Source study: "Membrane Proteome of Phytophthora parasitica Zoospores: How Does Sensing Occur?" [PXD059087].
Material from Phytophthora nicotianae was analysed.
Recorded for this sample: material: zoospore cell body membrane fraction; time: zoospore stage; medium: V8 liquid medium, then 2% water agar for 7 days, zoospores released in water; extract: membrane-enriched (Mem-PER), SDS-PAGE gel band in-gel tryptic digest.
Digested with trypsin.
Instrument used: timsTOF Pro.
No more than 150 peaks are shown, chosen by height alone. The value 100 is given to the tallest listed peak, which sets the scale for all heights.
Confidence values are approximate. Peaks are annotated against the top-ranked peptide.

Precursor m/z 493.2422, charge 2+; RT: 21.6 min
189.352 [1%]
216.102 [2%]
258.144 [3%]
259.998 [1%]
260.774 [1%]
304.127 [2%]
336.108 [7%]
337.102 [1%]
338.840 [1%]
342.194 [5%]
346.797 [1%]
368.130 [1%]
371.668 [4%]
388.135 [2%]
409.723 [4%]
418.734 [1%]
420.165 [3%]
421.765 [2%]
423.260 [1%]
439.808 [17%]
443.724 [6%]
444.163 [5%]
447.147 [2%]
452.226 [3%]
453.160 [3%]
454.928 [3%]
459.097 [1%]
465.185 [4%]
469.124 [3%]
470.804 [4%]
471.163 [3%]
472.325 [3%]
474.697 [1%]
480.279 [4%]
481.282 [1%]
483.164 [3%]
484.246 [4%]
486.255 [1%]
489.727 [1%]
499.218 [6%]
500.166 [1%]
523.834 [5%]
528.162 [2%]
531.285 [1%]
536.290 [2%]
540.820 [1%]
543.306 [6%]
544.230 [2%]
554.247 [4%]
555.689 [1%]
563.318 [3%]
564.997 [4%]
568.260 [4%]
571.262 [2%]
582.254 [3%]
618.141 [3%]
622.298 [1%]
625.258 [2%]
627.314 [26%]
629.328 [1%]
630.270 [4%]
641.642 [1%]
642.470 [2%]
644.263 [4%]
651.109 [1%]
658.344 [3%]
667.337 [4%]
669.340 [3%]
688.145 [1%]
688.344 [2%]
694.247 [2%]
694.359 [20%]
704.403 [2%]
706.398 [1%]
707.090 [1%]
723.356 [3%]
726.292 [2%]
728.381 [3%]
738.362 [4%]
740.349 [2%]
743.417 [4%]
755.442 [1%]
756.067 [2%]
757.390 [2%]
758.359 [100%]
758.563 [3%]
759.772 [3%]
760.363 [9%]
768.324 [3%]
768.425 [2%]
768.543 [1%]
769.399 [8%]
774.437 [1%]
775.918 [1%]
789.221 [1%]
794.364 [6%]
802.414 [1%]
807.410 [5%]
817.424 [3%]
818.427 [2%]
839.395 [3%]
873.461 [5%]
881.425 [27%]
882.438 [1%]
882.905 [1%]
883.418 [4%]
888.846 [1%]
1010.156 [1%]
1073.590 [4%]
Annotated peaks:
423.260	y(3) +YLK
480.279	y(4) +G
627.314	y(5) +M[Oxidation]
758.359	y(6) +M
726.292	b(6)
563.318	y(5)-CH4SO
694.359	y(6)-CH4SO
484.246	parent-H2O^2+
481.282	y(4) isotope
Hits:
1) NIMM[Oxidation]GYLK, confident
Elemental formula: C43H72N10O12S2 | Theoretical neutral mass: 984.4773 Da | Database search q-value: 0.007 | Order taken from the database: N1-I2, L7-K8